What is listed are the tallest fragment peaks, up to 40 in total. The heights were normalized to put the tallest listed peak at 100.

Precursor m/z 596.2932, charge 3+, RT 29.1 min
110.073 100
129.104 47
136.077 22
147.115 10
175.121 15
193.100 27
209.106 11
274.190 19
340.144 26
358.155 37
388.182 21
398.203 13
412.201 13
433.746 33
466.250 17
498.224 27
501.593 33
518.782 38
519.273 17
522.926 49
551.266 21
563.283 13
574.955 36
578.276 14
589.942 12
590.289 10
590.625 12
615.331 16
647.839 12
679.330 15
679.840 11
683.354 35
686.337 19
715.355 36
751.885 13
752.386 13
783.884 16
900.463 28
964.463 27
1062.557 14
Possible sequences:
1) GYHASGLHGDLTQQM(+15.99)R, 0.90
PTMs: oxidation on M15; Chemical formula: C74H115N25O25S; Calculated monoisotopic mass: 1785.8217 Da; Cleavages seen: 9 of 15; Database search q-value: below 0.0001; Precursor neutral mass: 1785.858 Da; Stretches of unproven order: G1-Y2, S5-L7, G9-D10, Q13-M15
Labelled peaks:
110.073 100 imm H
129.104 47 none
136.077 22 imm Y
147.115 10 none
175.121 15 y1+
193.100 27 a2+
209.106 11 int HA
274.190 19 none
340.144 26 b3-H2O+
358.155 37 b3+
388.182 21 none
398.203 13 none
412.201 13 b8++
433.746 33 none
466.250 17 none
498.224 27 b10++
501.593 33 none
518.782 38 none
519.273 17 none
522.926 49 y14+++
551.266 21 y9++
563.283 13 none
574.955 36 precursor-CH4SO+++
578.276 14 y4+
589.942 12 none
590.289 10 precursor-H2O+++
590.625 12 precursor-H2O+++ 13C
615.331 16 y5-CH4SO+
647.839 12 y12-CH4SO++
679.330 15 y5+
679.840 11 y12++
683.354 35 y13-CH4SO++
686.337 19 b7+
715.355 36 y13++
751.885 13 y14-CH4SO++
752.386 13 y14-CH4SO++ 13C
783.884 16 y14++
900.463 28 y8-CH4SO+
964.463 27 y8+
1062.557 14 none

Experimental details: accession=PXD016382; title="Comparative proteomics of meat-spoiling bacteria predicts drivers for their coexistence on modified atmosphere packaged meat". The sample: material: bacterial cells; medium: meat simulation medium; time: exponential growth phase. enzyme=trypsin. Instrument: Q Exactive HF-X, HCD.